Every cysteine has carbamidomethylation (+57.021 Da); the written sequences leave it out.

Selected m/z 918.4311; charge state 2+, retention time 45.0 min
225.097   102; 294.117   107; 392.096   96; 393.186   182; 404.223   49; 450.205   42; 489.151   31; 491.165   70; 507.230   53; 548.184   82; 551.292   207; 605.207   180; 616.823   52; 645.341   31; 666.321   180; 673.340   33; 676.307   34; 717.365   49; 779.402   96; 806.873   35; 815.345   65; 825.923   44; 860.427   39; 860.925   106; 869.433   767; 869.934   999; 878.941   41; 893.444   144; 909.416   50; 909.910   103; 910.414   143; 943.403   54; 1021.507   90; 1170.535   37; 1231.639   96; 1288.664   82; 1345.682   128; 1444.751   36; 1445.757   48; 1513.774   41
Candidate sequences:
#1 SHS(+79.97)VGGPLQNIDFTQR (firm)
Modifications: phosphorylation on S3
Chemical formula: C75H119N24O28P
Calculated mass: 1834.8363 Da
Precursor mass error: +6.2 ppm
Intensity explained: 92%
Cleavages seen: 11 of 15
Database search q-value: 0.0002
Protein match: DENN domain-containing protein 4C (DENND4C, Q5VZ89)
Protein positions: 1638-1653
Organism: Homo sapiens
Observed mass: 1834.848 Da
Order not fixed by the main ion series: S1-H2, P7-L8, T14-R16
Peak annotations: 404.223: y3, 551.292: y4, 666.321: y5, 779.402: y6, 893.444: y7, 1021.507: y8, 1231.639: y10, 1288.664: y11, 1345.682: y12, 673.340: y12²⁺, 1444.751: y13, 225.097: b2, 392.096: b3, 491.165: b4, 548.184: b5, 605.207: b6, 815.345: b8, 943.403: b9, 1170.535: b11, 1513.774: y14-H3PO4, 825.923: y15-H3PO4²⁺, 294.117: b3-H3PO4, 393.186: b4-H3PO4, 450.205: b5-H3PO4, 507.230: b6-H3PO4, 717.365: b8-H3PO4, 869.433: prec-H3PO4²⁺, 909.416: prec-H2O²⁺, 909.910: prec-NH3²⁺, 869.934: prec-H3PO4²⁺+i, 910.414: prec-NH3²⁺+i, 1445.757: y13+i

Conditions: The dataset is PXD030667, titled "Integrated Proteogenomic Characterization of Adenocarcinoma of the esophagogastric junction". Taxon: Homo sapiens. Tissue ground in liquid nitrogen, Triton X-100 lysis, TCA precipitation, trypsin digestion; IMAC phosphopeptide enrichment for phosphoproteome; nanoElute nanoLC on 25 cm C18 column, timsTOF Pro in PASEF mode. The peptides come from proteins digested with trypsin.